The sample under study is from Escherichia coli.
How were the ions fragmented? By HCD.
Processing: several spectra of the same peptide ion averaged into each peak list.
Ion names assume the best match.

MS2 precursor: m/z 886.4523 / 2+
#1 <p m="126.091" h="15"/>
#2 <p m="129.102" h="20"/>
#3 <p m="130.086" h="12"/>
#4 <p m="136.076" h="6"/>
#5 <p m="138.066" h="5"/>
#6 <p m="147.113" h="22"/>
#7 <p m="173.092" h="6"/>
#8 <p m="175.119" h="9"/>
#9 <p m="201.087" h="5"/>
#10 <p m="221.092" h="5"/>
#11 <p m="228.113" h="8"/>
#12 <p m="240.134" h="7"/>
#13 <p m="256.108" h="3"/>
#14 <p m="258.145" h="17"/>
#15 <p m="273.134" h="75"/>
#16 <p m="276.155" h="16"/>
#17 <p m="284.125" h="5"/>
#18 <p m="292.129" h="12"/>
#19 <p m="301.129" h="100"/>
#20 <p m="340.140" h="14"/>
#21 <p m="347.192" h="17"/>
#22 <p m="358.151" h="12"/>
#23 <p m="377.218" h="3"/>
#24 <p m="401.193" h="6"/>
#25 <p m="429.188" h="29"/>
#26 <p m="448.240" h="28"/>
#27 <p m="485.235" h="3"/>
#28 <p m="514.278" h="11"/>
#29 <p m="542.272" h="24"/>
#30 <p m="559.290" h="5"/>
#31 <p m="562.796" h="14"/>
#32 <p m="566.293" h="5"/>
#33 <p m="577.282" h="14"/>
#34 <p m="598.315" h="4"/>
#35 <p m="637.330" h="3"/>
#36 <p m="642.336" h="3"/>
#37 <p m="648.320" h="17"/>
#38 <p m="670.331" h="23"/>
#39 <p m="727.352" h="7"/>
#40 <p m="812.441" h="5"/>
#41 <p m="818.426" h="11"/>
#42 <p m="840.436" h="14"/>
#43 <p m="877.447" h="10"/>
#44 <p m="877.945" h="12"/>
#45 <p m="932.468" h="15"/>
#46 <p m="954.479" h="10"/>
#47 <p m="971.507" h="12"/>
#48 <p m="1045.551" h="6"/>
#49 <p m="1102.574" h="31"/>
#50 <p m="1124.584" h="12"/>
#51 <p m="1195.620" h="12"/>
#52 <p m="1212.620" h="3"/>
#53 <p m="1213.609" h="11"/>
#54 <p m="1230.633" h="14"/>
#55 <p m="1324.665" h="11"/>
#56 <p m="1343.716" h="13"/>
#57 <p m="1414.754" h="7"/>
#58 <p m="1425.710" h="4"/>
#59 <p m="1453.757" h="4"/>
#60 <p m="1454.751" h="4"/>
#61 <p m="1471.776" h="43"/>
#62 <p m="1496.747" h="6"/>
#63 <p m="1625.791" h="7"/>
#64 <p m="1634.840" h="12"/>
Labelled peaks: 147.113 y1, 276.155 y2, 347.192 y3, 448.240 y4, 577.282 y5, 648.320 y6, 818.426 y7, 932.468 y8, 1045.551 y9, 1102.574 y10, 1230.633 y11, 1343.716 y12, 1414.754 y13, 1471.776 y14, 1634.840 y15, 301.129 b2, 358.151 b3, 429.188 b4, 542.272 b5, 670.331 b6, 727.352 b7, 840.436 b8, 954.479 b9, 1124.584 b10, 562.796 b10^2+, 1195.620 b11, 598.315 b11^2+, 1324.665 b12, 1425.710 b13, 1496.747 b14, 1625.791 b15, 129.102 y1-H2O, 130.086 y1-NH3, 258.145 y2-H2O, 514.278 y9-H2O^2+, 1212.620 y11-H2O, 1213.609 y11-NH3, 1453.757 y14-H2O, 1454.751 y14-NH3, 340.140 b3-H2O, 273.134 a2, 401.193 a4, 642.336 a6, 812.441 a8, 877.447 p-H2O^2+, 877.945 p-NH3^2+, 173.092 int(TA), 201.087 int(AE), 221.092 int(YG), 292.129 int(YGA), 485.235 int(NK(ac)AE), 126.091 K(ac)-NH3 immonium, 136.076 Y immonium
Ranking: {"HYGALQGLNK(ac)AETAEK": 0.99}
Elemental formula: C77H122N22O26 | Monoisotopic mass: 1770.8901 Da | Share of listed intensity explained: 93% | Source protein: 2,3-bisphosphoglycerate-dependent phosphoglycerate mutase (gpmA, P62707) | Protein's organism: Escherichia coli | Residues whose order the peaks leave open: none